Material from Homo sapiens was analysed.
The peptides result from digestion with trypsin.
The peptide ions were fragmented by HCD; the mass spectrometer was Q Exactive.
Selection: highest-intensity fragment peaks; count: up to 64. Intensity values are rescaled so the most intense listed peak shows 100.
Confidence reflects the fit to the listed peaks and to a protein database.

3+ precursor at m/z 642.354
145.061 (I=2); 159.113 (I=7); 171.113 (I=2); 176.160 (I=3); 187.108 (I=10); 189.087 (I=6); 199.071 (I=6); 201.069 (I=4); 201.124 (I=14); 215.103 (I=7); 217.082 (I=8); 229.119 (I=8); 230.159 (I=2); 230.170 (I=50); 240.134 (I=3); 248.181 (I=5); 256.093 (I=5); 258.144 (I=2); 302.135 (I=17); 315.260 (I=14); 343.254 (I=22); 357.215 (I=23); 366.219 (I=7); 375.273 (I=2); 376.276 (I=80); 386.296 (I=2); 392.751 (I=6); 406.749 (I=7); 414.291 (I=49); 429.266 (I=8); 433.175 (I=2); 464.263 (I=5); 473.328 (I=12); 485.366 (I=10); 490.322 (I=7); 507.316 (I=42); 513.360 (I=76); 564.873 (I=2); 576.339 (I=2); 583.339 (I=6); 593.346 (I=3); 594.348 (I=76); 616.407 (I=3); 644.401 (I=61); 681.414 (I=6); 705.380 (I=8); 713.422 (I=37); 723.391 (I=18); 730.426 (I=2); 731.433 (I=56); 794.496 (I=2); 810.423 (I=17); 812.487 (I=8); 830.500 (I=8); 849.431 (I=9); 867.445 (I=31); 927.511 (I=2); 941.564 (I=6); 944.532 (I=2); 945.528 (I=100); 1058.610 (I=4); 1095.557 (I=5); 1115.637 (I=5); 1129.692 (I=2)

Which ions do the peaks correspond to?
- int(GS), 145.06
- int(SV-CO), 159.11
- int(AV), 171.11
- int(SV), 187.11
- int(SE-CO), 189.09
- int(SE-H2O), 199.07
- int(DL-CO), 201.12
- int(VD), 215.10
- int(SE), 217.08
- int(DL), 229.12
- whole tag, 230.17
- int(LGS-H2O), 240.13
- int(LGS), 258.14
- int(SVD), 302.14
- a1, 315.26
- b1, 343.25
- y1, 376.28
- a2, 386.30
- b2, 414.29
- int(MSVD), 433.18
- a3, 485.37
- y2, 507.32
- b3, 513.36
- y3-H2O, 576.34
- y3, 594.35
- a4, 616.41
- b4, 644.40
- y4-H2O, 705.38
- b5-H2O, 713.42
- y4, 723.39
- b5, 731.43
- y5, 810.42
- b6-H2O, 812.49
- b6, 830.50
- y6-H2O, 849.43
- y6, 867.45
- b7-H2O, 927.51
- b7, 945.53
- b8, 1058.61
- y8, 1095.56
- b9, 1115.64

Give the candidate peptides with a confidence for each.
(+229.16)-LAVMSVDLGSESMK(+229.16) 0.99

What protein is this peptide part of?
Hypoxia up-regulated protein 1 (HYOU1, Q9Y4L1), residues 33 to 46.

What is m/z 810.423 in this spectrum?
The m/z 810.423 peak is y5, meaning the last 5 residues (SESMK), charge 1+.

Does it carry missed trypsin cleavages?
Zero missed sites.